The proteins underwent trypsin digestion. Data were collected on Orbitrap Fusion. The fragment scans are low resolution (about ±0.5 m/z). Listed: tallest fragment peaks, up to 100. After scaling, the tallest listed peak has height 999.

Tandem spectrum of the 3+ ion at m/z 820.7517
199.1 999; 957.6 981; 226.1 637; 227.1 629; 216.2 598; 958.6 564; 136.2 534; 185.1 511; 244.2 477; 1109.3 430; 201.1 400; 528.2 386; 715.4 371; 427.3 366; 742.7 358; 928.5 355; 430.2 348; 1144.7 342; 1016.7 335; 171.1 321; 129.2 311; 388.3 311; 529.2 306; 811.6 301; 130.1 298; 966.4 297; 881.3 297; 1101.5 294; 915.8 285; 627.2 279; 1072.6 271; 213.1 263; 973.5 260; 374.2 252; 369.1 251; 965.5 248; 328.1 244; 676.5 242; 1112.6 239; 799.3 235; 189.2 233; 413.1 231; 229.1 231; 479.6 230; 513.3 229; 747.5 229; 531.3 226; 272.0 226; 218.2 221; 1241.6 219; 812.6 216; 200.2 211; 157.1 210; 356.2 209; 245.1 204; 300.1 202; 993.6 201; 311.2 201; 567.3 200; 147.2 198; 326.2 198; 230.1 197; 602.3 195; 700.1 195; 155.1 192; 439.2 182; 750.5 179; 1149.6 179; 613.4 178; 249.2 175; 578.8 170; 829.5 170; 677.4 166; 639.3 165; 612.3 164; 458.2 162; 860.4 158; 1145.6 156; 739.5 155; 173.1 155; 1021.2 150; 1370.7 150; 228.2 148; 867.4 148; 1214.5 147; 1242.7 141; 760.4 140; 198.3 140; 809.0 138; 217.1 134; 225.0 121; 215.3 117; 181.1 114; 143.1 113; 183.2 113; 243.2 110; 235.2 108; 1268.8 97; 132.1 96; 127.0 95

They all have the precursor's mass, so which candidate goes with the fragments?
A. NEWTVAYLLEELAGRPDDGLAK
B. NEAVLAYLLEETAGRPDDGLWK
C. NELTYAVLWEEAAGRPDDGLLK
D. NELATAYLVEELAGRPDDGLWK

Option A, NEWTVAYLLEELAGRPDDGLAK.

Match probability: 0.99
Peak annotations: b2-H2O 226.1 | a2 216.2 | imm(Y) 136.2 | b2 244.2 | y20^2 1109.3 | y7 715.4 | y14^2 742.7 | y9 928.5 | b3 430.2 | y4 388.3 | y18^2 965.5 | y11 1112.6 | b3-NH3 413.1 | b4 531.3 | y2 218.2 | y12 1241.6 | y1 147.2 | a5 602.3 | b5-H2O 612.3 | y13 1370.7 | y12 M+1 1242.7